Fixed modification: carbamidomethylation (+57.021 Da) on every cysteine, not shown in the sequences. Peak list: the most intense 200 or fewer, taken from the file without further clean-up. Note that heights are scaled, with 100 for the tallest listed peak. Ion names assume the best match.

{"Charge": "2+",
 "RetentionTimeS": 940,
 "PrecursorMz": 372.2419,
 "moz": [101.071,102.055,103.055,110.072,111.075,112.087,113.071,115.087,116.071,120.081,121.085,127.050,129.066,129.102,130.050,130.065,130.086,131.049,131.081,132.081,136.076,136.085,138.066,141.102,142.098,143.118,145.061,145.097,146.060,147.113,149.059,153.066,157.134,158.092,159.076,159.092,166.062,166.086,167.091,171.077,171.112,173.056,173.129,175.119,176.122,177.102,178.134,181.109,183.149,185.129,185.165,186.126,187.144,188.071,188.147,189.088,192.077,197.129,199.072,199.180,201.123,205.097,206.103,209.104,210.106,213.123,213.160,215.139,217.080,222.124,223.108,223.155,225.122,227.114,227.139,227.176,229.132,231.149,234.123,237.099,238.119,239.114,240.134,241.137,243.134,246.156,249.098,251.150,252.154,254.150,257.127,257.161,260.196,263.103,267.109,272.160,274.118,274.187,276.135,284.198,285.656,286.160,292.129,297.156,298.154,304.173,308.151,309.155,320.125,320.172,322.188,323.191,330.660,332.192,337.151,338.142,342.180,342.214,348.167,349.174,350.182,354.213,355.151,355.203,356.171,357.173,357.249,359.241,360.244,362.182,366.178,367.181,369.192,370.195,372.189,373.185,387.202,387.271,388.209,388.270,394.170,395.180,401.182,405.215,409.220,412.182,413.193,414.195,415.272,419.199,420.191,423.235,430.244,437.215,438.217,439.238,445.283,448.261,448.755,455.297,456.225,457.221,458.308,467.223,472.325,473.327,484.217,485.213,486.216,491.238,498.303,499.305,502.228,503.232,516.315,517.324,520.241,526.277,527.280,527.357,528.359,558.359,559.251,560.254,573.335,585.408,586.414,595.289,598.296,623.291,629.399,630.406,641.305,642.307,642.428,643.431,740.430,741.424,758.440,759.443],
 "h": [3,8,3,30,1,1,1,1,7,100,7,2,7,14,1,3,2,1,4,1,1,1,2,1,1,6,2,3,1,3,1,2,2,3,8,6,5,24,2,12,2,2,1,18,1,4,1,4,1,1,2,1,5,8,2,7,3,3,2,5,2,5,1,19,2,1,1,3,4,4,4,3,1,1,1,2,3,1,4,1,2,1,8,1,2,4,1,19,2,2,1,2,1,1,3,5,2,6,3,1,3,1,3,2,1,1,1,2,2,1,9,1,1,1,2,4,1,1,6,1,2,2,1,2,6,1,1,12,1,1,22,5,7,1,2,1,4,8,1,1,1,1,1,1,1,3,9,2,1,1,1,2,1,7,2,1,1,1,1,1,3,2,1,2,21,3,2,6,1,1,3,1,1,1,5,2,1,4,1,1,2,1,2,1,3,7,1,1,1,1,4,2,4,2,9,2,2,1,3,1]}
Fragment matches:
- y4, 472.325
- y1, 175.119
- y3, 359.241
- y6, 642.428
- b2, 159.076
- y5, 585.408
- b3, 272.160
- a2, 131.081
- y2, 246.156
- y1-NH3, 158.092
- y4 M+1, 473.327
- y2-NH3, 229.132
- y6 M+1, 643.431
- b3-H2O, 254.150
- y3 M+1, 360.244
- y5 M+1, 586.414
- y3-NH3, 342.214
- immonium R-NH3, 112.087
- y4-NH3, 455.297
- y1 M+1, 176.122
ID: TGLLIAR
Confidence: probable, 90%
Mods: none; Monoisotopic mass: 742.4701 Da; Precursor error: -1.2 ppm; Explained intensity: 14%; Precursor neutral mass: 742.469 Da; Specificity: one end was not made by the enzyme; Residues the ladder does not order: none

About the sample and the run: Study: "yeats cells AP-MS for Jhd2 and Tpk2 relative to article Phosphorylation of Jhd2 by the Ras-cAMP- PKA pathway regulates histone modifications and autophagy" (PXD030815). Origin (species): Saccharomyces cerevisiae. Sample details: material: affinity-purified protein complexes from cell lysate; medium: YPD rich medium; time: grown to OD600 1.0; extract: anti-FLAG or IgG bead affinity purification, on-bead trypsin digest. Proteins were digested with trypsin. Instrument: Q Exactive HF, HCD.